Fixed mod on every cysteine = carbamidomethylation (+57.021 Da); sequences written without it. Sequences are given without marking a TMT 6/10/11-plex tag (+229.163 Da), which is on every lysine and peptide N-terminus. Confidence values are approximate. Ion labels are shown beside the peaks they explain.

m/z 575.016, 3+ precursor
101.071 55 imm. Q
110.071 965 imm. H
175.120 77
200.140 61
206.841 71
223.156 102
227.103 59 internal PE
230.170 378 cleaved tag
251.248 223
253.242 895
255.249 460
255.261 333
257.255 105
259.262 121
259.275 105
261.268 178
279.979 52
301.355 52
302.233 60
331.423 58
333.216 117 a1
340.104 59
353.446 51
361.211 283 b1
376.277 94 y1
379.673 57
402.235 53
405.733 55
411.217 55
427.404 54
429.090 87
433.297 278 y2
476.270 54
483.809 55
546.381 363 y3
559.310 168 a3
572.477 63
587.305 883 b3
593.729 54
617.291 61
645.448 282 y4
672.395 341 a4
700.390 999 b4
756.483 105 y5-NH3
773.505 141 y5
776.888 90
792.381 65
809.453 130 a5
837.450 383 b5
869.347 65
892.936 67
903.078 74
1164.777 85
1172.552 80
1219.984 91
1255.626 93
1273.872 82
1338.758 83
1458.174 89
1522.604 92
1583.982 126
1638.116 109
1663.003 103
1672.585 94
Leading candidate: MPELHIQVLGK
Estimated confidence: almost certain
Monoisotopic mass: 1722.0268 Da; Bonds covered: 9 of 10; Protein match: protein-glutamine gamma-glutamyltransferase (A0A3Q2CZ39); Taxon: Cyprinodon variegatus

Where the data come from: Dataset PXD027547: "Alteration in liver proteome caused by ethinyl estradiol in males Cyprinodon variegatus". Species: Cyprinodon variegatus. Sample conditions: run type: fraction series; material: liver; sex: male; TMT mix: 5 ethinyl estradiol 100 ng/L pools and 5 solvent control (DMSO) pools; time: 7 days exposure. The digest was prepared with trypsin. Instrument = LTQ Orbitrap Elite.